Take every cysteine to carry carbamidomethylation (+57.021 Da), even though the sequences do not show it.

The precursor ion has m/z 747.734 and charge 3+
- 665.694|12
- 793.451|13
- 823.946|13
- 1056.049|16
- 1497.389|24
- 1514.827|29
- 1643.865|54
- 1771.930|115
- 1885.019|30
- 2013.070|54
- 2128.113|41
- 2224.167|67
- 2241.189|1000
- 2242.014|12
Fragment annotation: p 2241.189, y13 1771.930, y15 2013.070, y12 1643.865, y16 2128.113, y14 1885.019, y11 1514.827, y16-17(2+) 1056.049, y5 793.451
Proposed sequence: IDQLQEELLHTQLK[hydroxyisobutyryl]YQR - unlikely, 35%; else none of these - likely, 65%
Precursor neutral mass: 2240.180 Da

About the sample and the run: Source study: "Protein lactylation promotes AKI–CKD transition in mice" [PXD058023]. The sample was taken from Mus musculus. Recorded for this sample: material: kidney. Digested with trypsin. Spectrometer: timsTOF Pro. Multiply charged fragments may be listed at their singly charged m/z, since the data were charge-deconvoluted.